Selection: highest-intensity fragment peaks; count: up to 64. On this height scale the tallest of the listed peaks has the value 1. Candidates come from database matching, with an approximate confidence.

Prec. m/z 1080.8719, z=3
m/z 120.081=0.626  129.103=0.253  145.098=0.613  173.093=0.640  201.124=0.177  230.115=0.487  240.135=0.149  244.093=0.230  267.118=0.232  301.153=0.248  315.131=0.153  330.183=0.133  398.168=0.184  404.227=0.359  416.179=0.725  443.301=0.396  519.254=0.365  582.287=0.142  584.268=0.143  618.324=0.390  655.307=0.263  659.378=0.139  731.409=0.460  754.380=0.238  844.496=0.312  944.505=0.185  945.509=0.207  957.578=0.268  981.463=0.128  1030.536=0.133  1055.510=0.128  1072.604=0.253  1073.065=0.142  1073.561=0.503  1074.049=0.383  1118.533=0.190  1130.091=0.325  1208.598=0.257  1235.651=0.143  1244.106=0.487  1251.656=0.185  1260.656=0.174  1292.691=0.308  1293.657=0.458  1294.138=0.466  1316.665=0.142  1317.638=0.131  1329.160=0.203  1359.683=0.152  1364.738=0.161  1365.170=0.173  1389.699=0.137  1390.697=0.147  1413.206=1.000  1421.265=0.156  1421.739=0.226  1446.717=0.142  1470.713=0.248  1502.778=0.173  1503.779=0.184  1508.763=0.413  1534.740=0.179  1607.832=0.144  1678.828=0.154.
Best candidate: TAGADPAAVAYEAMDKAVSEGYDLLLVDTAGR [almost certain]
Modifications: none; Calculated monoisotopic mass: 3239.5656 Da; Precursor mass error: +8.7 ppm; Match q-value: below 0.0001; Species: Nitratidesulfovibrio vulgaris; Observed mass: 3239.594 Da; Residues whose order the peaks leave open: T1-A2, P6-A7, Y11-A17, T29-R32
Peak identities: 404.227 y4, 519.254 y5 +D, 618.324 y6 +V, 731.409 y7 +L, 844.496 y8 +L, 957.578 y9 +L, 1072.604 y10 +D, 1235.651 y11 +Y, 1292.691 y12 +G, 1421.739 y13 +E, 1508.763 y14 +S, 1607.832 y15 +V, 1208.598 y22 2+, 1244.106 y23 2+ +A, 1293.657 y24 2+ +V, 1329.160 y25 2+ +A, 1413.206 y27 2+ +PA, 1470.713 y28 2+ +D, 1534.740 y30 2+ +GA, 173.093 b2 +TA, 230.115 b3 +G, 301.153 b4 +A, 416.179 b5 +D, 584.268 b7 +PA, 655.307 b8 +A, 754.380 b9 +V, 1118.533 y21-NH3 2+, 398.168 b5-H2O, 145.098 a2, 240.135 int. PAA, 244.093 int. GAD, 315.131 int. AGAD

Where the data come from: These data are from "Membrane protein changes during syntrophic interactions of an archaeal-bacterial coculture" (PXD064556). The study's record names Nitratidesulfovibrio vulgaris str. Hildenborough and Methanococcus maripaludis S2. Conditions of this sample: material: whole cells; medium: CCMA medium, anaerobic, 37 °C; time: stationary phase. The peptides come from proteins digested with trypsin. Tandem mass spectra were obtained on Orbitrap Exploris 480 by means of HCD fragmentation.